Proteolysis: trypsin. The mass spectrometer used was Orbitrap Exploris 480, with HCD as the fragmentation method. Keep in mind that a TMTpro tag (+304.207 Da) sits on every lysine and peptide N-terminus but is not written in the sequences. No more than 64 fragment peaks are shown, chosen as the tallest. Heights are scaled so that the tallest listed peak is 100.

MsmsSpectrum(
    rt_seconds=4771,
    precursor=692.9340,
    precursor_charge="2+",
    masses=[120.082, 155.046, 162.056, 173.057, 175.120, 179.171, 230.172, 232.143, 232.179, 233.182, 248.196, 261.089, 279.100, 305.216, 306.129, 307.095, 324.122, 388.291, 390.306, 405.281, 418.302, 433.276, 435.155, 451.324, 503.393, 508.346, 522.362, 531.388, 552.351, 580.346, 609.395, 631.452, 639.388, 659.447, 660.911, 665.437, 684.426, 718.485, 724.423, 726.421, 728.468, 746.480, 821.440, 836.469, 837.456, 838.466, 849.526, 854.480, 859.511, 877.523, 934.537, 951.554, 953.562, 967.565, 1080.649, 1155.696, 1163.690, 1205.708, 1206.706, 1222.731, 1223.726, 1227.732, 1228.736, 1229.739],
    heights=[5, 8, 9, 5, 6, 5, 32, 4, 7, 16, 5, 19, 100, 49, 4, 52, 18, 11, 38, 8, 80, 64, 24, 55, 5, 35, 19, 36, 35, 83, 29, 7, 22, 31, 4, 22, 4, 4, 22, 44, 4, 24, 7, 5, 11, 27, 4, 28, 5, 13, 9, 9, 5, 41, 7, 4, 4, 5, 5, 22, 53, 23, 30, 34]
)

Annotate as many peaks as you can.
451.324,y1 +K
508.346,y2 +G
639.388,y3 +M
726.421,y4 +S
854.480,y5 +Q
967.565,y6 +I
418.302,b1 +I
531.388,b2 +I
659.447,b3 +Q
746.480,b4 +S
877.523,b5 +M
934.537,b6 +G
836.469,y5-18
837.456,y5-17
728.468,b4-18
859.511,b5-18
390.306,a1
503.393,a2
631.452,a3
718.485,a4
849.526,a5
684.426,parent-17^2+
305.216,cleaved tag

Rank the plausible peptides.
IIQSMGK (near certain, 99%)

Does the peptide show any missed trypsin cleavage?
No missed cleavages.